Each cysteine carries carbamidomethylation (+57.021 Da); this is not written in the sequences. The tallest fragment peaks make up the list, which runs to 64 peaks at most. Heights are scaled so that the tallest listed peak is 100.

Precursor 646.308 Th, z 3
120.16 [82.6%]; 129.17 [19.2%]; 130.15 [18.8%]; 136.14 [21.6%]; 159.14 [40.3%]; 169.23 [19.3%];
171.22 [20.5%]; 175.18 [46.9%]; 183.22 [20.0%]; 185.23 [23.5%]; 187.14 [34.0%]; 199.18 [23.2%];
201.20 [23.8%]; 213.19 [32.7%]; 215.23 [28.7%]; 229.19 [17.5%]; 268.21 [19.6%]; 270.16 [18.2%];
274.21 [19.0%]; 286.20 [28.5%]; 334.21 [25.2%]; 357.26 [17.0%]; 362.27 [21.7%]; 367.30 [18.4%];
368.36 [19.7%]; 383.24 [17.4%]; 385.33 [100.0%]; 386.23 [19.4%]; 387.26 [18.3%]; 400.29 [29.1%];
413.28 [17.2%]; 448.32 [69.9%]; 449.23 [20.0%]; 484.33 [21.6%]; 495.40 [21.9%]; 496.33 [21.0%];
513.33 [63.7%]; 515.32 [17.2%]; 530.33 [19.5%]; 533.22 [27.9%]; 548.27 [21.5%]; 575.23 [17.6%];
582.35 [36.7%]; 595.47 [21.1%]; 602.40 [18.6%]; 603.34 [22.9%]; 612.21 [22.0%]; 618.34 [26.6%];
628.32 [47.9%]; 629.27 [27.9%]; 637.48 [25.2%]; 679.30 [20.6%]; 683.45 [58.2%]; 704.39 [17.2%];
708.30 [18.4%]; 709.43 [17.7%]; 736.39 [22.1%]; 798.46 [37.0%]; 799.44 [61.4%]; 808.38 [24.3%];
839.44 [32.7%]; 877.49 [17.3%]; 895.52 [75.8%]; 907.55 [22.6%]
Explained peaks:
120.16	immonium F
175.18	y1
187.14	a2
215.23	b2
334.21	a3
362.27	b3
367.30	y3-H2O
385.33	y3
386.23	y3 13C
448.32	y8 2+
513.33	y4
548.27	b5
679.30	b6
683.45	y6
798.46	y7
808.38	b7-H2O
895.52	y8
Potential peptides: {"VDFADMFTDPDGIQPLR": "99%"}
Chemical formula: C86H129N21O28S
Taxon: Salmonella phage
Observed mass: 1935.902 Da
Stretches of unproven order: V1-D2, A4-D5, F7-D9, G12-I13, P15-L16

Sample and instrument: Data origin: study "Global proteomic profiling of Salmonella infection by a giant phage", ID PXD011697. Origin (species): Salmonella phage SPN3US. The sample: material: cells; medium: M9CA medium with glucose. Digestion of the proteins employed trypsin. Analysis was carried out on Orbitrap Fusion Lumos. The fragment scans are low resolution (about ±0.5 m/z).